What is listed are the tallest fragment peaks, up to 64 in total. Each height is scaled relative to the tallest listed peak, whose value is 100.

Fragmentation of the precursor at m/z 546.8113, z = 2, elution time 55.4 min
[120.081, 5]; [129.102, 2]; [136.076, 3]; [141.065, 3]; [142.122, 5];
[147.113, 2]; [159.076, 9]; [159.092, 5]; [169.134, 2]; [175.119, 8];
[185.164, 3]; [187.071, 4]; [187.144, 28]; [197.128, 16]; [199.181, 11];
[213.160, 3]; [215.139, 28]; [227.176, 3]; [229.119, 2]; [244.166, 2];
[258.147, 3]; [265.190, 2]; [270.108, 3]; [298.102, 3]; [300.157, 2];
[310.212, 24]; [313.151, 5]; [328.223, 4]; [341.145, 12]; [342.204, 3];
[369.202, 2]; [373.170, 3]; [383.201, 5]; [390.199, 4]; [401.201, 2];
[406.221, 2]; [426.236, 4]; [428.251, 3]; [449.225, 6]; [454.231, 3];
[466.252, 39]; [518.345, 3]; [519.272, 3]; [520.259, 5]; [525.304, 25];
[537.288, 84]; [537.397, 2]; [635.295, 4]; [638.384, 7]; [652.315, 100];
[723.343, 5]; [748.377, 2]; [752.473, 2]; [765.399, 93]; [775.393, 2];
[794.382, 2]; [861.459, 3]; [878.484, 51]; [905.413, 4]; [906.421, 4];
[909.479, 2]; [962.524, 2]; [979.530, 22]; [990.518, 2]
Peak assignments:
mz,ion
175.12,y1 +R
369.20,y3 +GH
466.25,y4 +P
537.29,y5 +A
652.32,y6 +D
765.40,y7 +I
383.20,y7^2
878.48,y8 +I
979.53,y9 +T
215.14,b2 +IT
328.22,b3 +I
449.23,y4-NH3
520.26,y5-NH3
635.30,y6-NH3
748.38,y7-NH3
861.46,y8-NH3
197.13,b2-H2O
310.21,b3-H2O
187.14,a2
159.08,DA-CO internal
187.07,DA internal
199.18,II-CO internal
227.18,II internal
229.12,ID internal
300.16,IDA internal
341.15,DAPG internal
342.20,IID internal
Putative IDs:
1. ITIIDAPGHR (confidence 0.99)
Modified residues: none
Error: -0.6 ppm
Bond coverage: 8 of 9
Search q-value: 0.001
Observed mass: 1091.608 Da

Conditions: The sample derives from Rattus norvegicus. Enzyme: trypsin. How were the spectra acquired? On Orbitrap Exploris 480, using HCD.